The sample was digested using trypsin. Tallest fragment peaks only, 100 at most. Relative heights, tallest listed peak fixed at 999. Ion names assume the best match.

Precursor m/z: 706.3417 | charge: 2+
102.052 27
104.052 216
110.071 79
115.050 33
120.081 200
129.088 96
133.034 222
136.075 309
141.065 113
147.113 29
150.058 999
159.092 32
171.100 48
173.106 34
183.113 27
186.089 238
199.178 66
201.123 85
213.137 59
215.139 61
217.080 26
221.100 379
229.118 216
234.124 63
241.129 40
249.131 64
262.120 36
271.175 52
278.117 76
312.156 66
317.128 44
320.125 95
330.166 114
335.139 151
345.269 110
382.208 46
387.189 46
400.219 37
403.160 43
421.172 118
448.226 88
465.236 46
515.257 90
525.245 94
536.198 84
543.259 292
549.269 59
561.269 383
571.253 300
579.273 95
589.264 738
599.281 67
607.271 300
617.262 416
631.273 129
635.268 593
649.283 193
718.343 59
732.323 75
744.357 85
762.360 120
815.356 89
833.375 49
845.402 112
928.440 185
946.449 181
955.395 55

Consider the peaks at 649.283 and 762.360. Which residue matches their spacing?
The difference is 113.077, which corresponds to leucine or isoleucine (L/I), residue mass 113.084.

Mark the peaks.
- y1 +M, 150.058
- y3 +GA, 278.117
- y4 +G, 335.139
- y5 +I, 448.226
- y6 +T, 549.269
- b2 +ID, 229.118
- b3 +T, 330.166
- b6 +FGD, 649.283
- b7 +L, 762.360
- y4-H2O, 317.128
- b3-H2O, 312.156
- b6-H2O, 631.273
- b7-H2O, 744.357
- b8-H2O, 845.402
- b9-H2O, 946.449
- a2, 201.123
- int. GGA, 186.089
- int. FGD, 320.125
- int. GDLT, 387.189
- int. DTFG, 421.172
- immonium M, 104.052
- immonium F, 120.081

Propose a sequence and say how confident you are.
IDTFGDLTTIGGAM [0.99]

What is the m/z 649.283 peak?
At m/z 649.283 the ion is b6, which denotes the first 6 residues (IDTFGD), charge 1+.

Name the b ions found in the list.
b2, b3, b6 and b7.